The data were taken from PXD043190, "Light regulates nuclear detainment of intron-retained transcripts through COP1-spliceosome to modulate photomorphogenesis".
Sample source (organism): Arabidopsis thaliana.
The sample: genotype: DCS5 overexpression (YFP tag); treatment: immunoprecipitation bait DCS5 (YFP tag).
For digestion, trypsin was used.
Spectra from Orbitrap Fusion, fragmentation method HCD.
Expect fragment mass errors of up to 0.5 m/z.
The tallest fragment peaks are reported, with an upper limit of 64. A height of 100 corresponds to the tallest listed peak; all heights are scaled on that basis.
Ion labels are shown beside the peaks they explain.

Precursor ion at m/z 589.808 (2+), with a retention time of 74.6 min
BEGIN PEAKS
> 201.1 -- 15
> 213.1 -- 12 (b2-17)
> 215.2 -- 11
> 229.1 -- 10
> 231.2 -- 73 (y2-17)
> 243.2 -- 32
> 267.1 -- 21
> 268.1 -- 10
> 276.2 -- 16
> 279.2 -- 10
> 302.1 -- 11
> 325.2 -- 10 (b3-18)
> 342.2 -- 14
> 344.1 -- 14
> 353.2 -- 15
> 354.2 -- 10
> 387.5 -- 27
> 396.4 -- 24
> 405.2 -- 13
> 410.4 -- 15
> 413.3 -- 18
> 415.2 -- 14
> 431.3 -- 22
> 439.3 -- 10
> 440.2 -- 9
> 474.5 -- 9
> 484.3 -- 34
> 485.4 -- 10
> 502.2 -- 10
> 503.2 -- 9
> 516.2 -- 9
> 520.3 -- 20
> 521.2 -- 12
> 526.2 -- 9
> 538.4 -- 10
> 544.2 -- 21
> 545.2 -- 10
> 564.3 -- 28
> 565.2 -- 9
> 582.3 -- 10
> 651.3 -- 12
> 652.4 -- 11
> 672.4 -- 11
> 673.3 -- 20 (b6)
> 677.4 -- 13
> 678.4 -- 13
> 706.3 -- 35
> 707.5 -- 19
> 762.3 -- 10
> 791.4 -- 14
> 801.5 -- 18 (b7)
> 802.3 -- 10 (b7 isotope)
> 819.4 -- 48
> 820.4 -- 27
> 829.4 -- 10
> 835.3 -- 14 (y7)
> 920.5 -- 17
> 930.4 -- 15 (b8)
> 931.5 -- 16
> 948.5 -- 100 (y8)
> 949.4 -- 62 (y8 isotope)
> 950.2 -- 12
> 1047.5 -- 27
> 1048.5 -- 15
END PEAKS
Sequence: QTLKSDQETK isolated at M+1 (90%)
Calculated mass: 1176.5986 Da; Bond coverage: 5 of 9; Order not fixed by the main ion series: Q1-T2, K4-D6, T9-K10